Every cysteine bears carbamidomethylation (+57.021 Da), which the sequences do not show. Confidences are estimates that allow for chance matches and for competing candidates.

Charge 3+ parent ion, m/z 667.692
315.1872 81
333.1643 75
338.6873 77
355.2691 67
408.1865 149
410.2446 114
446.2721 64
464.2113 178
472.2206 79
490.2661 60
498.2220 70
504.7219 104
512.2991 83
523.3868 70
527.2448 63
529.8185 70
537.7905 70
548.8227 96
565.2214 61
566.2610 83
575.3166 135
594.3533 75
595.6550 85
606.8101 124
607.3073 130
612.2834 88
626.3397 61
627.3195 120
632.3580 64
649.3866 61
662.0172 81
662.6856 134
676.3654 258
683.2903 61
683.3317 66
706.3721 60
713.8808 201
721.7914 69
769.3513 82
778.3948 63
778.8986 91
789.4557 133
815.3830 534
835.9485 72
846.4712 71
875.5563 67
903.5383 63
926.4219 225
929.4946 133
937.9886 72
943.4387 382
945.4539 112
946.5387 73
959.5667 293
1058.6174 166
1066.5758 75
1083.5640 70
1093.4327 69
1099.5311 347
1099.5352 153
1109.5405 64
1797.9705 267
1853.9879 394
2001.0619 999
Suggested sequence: FGKIETIIGVQGMHQTNK [0.50] / FGKIETILGVQGMHQTNK [0.50]
The I/L forms fit the peaks equally well.
Neutral mass: 2000.054 Da
Peak labels under the best match:
315.1872,b3-H2O
338.6873,b6++
446.2721,b4
472.2206,y8++
490.2661,y4
529.8185,b10++
575.3166,b5
606.8101,y11++
607.3073,y11++ isotope
627.3195,y5
662.0172,prec-NH3+++
676.3654,b6
713.8808,y13++
778.3948,y14++
778.8986,y14++ isotope
789.4557,b7
815.3830,y7
926.4219,y8-NH3
943.4387,y8
959.5667,b9
1058.6174,b10
1099.5311,y10
1853.9879,y17
2001.0619,prec

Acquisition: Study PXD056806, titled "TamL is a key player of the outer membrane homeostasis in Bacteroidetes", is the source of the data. The sample analysed here came from Flavobacterium johnsoniae. Experimental condition: medium: CYE medium. Proteins were subjected to digestion with trypsin. The mass spectrometer used for acquisition was timsTOF Pro.